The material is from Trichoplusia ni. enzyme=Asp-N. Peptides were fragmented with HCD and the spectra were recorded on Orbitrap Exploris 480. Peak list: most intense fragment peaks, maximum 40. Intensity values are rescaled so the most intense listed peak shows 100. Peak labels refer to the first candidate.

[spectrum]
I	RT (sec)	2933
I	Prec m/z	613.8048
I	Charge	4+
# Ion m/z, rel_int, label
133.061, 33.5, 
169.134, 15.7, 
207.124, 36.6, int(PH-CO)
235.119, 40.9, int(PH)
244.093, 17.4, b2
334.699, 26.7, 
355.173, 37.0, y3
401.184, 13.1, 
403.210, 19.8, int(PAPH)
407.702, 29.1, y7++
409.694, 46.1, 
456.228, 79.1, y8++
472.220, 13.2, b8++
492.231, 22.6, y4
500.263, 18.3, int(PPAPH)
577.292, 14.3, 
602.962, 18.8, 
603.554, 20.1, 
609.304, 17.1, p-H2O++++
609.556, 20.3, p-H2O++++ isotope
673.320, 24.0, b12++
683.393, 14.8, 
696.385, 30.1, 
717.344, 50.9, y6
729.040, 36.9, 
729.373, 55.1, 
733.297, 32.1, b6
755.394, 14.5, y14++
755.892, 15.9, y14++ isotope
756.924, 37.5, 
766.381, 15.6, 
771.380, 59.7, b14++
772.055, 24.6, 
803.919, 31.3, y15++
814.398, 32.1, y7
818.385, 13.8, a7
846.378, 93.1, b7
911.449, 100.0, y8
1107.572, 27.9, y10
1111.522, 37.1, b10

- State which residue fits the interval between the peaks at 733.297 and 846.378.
  The distance between the peaks is 113.081, which fits the residue mass of leucine or isoleucine (L/I), 113.084.

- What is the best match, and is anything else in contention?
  {"DQDMRSLPPAPHPVPPPQHHAQ": "almost certain"}

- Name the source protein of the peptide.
  Cleavage stimulation factor subunit 2 isoform X1 (LOC113505766, A0A7E5WU60), residues 280 to 301.

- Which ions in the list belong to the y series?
  y3, y4, y6, y7, y8, y10, y14 and y15.

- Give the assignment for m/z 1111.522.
  The ion b10 accounts for m/z 1111.522: the first 10 residues (DQDMRSLPPA), charge 1+.

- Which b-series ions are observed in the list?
  b2, b6, b7, b8, b10, b12 and b14.